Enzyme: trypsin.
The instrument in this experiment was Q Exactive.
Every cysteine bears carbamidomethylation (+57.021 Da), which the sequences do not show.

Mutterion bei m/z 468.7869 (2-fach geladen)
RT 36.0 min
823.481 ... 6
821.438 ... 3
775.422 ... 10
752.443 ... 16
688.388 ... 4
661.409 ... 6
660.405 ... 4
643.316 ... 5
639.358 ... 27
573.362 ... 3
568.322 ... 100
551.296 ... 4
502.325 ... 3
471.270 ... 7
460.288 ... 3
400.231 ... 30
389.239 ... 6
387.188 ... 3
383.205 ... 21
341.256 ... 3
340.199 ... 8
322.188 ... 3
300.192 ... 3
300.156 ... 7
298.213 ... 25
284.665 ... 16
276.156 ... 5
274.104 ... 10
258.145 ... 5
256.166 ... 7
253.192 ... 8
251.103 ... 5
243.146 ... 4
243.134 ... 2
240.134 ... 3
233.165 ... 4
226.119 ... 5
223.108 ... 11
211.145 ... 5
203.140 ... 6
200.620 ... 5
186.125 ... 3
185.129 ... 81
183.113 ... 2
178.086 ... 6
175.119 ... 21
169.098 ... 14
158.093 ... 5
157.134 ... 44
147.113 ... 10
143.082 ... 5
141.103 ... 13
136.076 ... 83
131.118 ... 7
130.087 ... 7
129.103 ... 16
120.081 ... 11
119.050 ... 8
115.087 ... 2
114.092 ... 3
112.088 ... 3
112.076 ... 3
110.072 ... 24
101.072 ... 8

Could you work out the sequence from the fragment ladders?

The precursor's neutral mass is 935.559 Da, given m/z 468.7869 and charge 2+.

Beginning at water plus a proton (19.018), read the y ions from the C-terminus:
y1 175.119: +156.101 = R
y(n) 400.231: +225.112 = a gap that may be P + Q (this step gives no order)
y(n) 471.270: +71.039 = A
y(n) 568.322: +97.052 = P
y(n) 639.358: +71.036 = A
y(n) 752.443: +113.085 = L/I
y(n) 823.481: +71.038 = A
Difference between MH+ and the last y ion: 113.09 = L/I

b-ion ladder, read starting at the N-terminus, from a single proton (1.007):
b2 185.129: +184.122 = a gap that may be A + L/I (this step gives no order)
b3 298.213: +113.084 = L/I

Sequence with mass gaps: LALAPA<225.112>R. Read L as L or I.

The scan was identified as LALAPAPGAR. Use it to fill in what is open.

225.112 Da is PGA, whose residues add up to 225.111.
Calculated mass 935.555 Da; observed 935.559 Da.

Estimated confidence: very high
Ions assigned: 112.088 is R-NH3 immonium | 141.103 is internal-AP-CO | 157.134 is a2 | 158.093 is y1-NH3 | 169.098 is internal-AP | 175.119 is y1 | 185.129 is b2 | 226.119 is internal-APG | 240.134 is internal-APA | 256.166 is internal-ALA | 284.665 is y6^2 | 298.213 is b3 | 383.205 is y4-NH3 | 400.231 is y4 | 471.270 is y5 | 551.296 is y6-NH3 | 568.322 is y6 | 639.358 is y7 | 752.443 is y8 | 823.481 is y9